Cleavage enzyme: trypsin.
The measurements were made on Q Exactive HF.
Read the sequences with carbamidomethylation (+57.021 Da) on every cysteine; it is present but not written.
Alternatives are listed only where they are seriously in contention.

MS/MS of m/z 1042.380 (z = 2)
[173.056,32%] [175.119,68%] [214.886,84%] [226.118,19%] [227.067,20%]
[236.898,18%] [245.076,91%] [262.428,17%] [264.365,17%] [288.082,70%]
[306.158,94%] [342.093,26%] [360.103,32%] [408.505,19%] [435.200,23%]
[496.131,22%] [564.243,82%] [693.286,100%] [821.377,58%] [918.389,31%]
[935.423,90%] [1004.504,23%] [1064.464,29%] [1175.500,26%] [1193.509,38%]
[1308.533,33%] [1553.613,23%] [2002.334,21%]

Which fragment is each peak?
173.056: b2
175.119: y1
227.067: internal-DE-H2O
245.076: internal-DE
288.082: b3
306.158: y2
342.093: internal-DED-H2O
360.103: internal-DED
435.200: y3
564.243: y4
693.286: y5
821.377: y6
918.389: y7-NH3
935.423: y7
1064.464: y8
1175.500: y9-H2O
1193.509: y9
1308.533: y10

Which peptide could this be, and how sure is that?
DGDEDDEDEENKEEEMR
Match confidence: 99%

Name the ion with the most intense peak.
The m/z 693.286 peak is y5, meaning the last 5 residues (EEEMR), charge 1+.

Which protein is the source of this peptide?
Ribosomal RNA-processing protein 1 (RRP1, P35178), residues 187 to 203.

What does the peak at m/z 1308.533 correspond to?
The identity of the m/z 1308.533 peak is y10: the last 10 residues (DEENKEEEMR), charge 1+.

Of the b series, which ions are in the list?
b2 and b3.